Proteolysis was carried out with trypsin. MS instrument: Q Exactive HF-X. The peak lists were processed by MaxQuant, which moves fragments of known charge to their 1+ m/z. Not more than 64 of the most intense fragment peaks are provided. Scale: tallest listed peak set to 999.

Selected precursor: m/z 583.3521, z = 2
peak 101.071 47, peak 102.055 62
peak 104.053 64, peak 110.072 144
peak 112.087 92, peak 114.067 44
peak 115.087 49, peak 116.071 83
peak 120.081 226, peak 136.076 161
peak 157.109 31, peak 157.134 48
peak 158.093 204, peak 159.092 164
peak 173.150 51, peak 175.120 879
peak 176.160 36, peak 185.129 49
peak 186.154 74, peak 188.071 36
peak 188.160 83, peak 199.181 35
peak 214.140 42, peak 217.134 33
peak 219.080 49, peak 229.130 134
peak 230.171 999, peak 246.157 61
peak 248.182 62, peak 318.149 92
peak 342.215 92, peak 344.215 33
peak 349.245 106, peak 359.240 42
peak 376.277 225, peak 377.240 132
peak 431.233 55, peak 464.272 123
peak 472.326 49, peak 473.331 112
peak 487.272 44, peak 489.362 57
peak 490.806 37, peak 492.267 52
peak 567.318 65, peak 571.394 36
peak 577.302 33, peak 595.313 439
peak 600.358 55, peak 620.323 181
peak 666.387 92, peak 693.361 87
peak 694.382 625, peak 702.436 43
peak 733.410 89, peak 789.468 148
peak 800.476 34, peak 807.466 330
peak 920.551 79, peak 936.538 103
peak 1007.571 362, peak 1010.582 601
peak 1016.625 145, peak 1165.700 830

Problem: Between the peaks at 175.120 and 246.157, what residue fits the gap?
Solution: Between the peaks lies a gap of 71.037, matching alanine (A), for which the residue mass is 71.037.

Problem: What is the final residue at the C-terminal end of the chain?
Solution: R (arginine).

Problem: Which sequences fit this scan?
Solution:
1) (+229.16)-FSMVILAR	0.99

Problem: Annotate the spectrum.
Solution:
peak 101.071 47 unknown, peak 102.055 62 unknown
peak 104.053 64 imm(M), peak 110.072 144 unknown
peak 112.087 92 imm(R-NH3), peak 114.067 44 unknown
peak 115.087 49 unknown, peak 116.071 83 unknown
peak 120.081 226 imm(F), peak 136.076 161 unknown
peak 157.109 31 y_1-H2O, peak 157.134 48 int LA-CO
peak 158.093 204 y_1-NH3, peak 159.092 164 unknown
peak 173.150 51 unknown, peak 175.120 879 y_1
peak 176.160 36 unknown, peak 185.129 49 int LA
peak 186.154 74 unknown, peak 188.071 36 unknown
peak 188.160 83 unknown, peak 199.181 35 unknown
peak 214.140 42 unknown, peak 217.134 33 unknown
peak 219.080 49 int SM, peak 229.130 134 y_2-NH3
peak 230.171 999 intact tag, peak 246.157 61 y_2
peak 248.182 62 unknown, peak 318.149 92 int SMV
peak 342.215 92 y_3-NH3, peak 344.215 33 unknown
peak 349.245 106 a_1, peak 359.240 42 y_3
peak 376.277 225 unknown, peak 377.240 132 b_1
peak 431.233 55 int SMVI, peak 464.272 123 b_2
peak 472.326 49 y_4, peak 473.331 112 unknown
peak 487.272 44 unknown, peak 489.362 57 unknown
peak 490.806 37 unknown, peak 492.267 52 unknown
peak 567.318 65 a_3, peak 571.394 36 y_5
peak 577.302 33 b_3-H2O, peak 595.313 439 b_3
peak 600.358 55 unknown, peak 620.323 181 unknown
peak 666.387 92 a_4, peak 693.361 87 unknown
peak 694.382 625 b_4, peak 702.436 43 y_6
peak 733.410 89 unknown, peak 789.468 148 y_7
peak 800.476 34 unknown, peak 807.466 330 b_5
peak 920.551 79 b_6, peak 936.538 103 unknown
peak 1007.571 362 unknown, peak 1010.582 601 unknown
peak 1016.625 145 unknown, peak 1165.700 830 parent

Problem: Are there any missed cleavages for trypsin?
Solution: No, none.

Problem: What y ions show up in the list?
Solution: y1, y2, y3, y4, y5, y6 and y7.